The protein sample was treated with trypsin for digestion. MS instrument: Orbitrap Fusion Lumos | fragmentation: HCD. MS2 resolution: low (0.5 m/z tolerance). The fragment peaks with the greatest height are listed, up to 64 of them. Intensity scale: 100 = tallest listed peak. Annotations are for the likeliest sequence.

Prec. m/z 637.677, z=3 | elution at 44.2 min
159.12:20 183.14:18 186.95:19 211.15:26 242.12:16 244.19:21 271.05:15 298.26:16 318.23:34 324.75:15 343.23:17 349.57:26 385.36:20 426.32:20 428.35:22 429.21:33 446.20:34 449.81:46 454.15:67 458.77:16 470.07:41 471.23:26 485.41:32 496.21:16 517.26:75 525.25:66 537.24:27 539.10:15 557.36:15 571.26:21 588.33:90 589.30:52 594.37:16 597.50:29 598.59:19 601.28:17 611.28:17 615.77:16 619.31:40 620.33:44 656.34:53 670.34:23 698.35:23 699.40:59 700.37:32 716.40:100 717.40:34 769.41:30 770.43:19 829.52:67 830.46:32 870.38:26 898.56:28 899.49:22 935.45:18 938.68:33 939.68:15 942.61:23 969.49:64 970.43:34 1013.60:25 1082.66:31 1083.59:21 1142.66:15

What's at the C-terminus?
K = lysine.

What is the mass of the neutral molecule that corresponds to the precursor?
1910.009 Da = 3 × (m/z − 1.00728).

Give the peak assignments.
159.12: a2, 244.19: b3, 318.23: y3, 385.36: b8^2+, 446.20: b5 or y4, 449.81: b9^2+, 485.41: b10^2+, 517.26: y5, 525.25: b6-18, 571.26: y6-17, 588.33: y6, 656.34: b7, 698.35: y7-18 or b14^2+, 699.40: y7-17, 700.37: y7-17 M+1, 716.40: y7, 717.40: y7 M+1, 769.41: b8, 770.43: b8 M+1, 829.52: y8, 830.46: y8 M+1, 898.56: b9, 942.61: y9, 969.49: b10, 970.43: b10 M+1, 1013.60: y10, 1082.66: b11, 1083.59: b11 M+1, 1142.66: y11

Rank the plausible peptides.
1. VSGDSPIIEALIQAAQNGK (confidence 99%)

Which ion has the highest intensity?
The signal at m/z 716.40 corresponds to y7, namely the last 7 residues (QAAQNGK), charge 1+.

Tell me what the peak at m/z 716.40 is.
m/z 716.40 is due to y7, that is, the last 7 residues (QAAQNGK), charge 1+.

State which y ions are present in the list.
y3, y5, y6, y7, y8, y9, y10 and y11.

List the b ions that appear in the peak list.
b3, b7, b8, b9, b10 and b11.